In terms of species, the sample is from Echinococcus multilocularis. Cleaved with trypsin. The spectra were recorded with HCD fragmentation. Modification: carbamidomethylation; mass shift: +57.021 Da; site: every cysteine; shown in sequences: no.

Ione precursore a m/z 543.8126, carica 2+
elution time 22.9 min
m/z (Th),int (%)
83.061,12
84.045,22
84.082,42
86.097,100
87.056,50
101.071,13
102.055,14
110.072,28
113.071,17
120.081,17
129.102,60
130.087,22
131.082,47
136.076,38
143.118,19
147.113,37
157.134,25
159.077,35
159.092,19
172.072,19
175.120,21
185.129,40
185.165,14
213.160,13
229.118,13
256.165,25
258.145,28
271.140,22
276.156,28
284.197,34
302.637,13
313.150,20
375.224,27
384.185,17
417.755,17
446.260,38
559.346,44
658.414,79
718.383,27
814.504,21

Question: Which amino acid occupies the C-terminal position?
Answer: Lysine (K).

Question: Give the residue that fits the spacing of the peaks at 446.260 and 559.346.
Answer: Observed difference: 113.086. Matching residue: leucine or isoleucine (L/I). Residue mass: 113.084.

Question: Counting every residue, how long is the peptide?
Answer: A total of 11 residues.

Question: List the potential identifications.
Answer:
1. ASNGVVLAVEK 0.99

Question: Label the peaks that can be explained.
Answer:
y1+ 147.113
y2+ 276.156
y3+ 375.224
y4+ 446.260
y5+ 559.346
y6+ 658.414
y8+ 814.504
b2+ 159.077
y1-H2O+ 129.102
y1-NH3+ 130.087
y2-H2O+ 258.145
a2+ 131.082
internal LA-CO 157.134
internal NG 172.072
internal LA 185.129
internal VL-CO 185.165
internal VL 213.160
internal VE 229.118
internal GVV 256.165
internal NGV 271.140
internal VLA 284.197
Imm-E-H2O 84.045
Imm-K-NH3 84.082
Imm-L/I 86.097
Imm-N 87.056
Imm-E 102.055

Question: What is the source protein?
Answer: Proteasome subunit alpha type (EmuJ_001120300, A0A068YF74), residues 39 to 49.

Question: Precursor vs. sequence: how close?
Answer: The calculated m/z is 543.8113, so the error is +2.4 ppm.

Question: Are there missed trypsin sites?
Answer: None.

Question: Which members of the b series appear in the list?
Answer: b2.